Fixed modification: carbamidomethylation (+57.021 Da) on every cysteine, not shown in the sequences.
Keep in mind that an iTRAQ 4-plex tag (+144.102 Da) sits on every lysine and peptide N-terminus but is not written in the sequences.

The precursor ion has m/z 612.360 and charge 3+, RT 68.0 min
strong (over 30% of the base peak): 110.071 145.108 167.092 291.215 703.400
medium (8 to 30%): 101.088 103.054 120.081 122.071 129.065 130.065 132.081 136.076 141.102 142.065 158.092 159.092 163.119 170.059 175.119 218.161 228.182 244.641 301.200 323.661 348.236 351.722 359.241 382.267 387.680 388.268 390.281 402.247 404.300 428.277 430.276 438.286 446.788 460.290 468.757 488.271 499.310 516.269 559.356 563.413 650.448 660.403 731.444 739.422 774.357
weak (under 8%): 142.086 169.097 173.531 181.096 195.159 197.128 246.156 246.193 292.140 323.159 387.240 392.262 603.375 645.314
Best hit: TLAPTWEELSKK (confidence 99%)
Modified residues: only the fixed ones; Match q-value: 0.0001; Protein: Thioredoxin domain-containing protein 5 (TXNDC5, Q8NBS9); Location: 355-366; Taxon: Homo sapiens; Precursor neutral mass: 1834.058 Da; Residues whose order the peaks leave open: P4-E7
What each peak is: whole tag 145.108; imm(W) 159.092; a1 218.161; b1 246.156; y1 291.215; b2 359.241; y4²⁺ 382.267; b3 430.276; y5²⁺ 446.788; y2 563.413; y3 650.448; y9²⁺ 703.400

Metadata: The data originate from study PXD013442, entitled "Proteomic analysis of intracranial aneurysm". Source species: Homo sapiens. The sample: material: brain vessel tissue; groups in itraq mix: control and three intracranial aneurysm subgroups (pooled). Peptides were produced with trypsin as the protease. The measurements used LTQ Orbitrap as the mass spectrometer and HCD for fragmentation.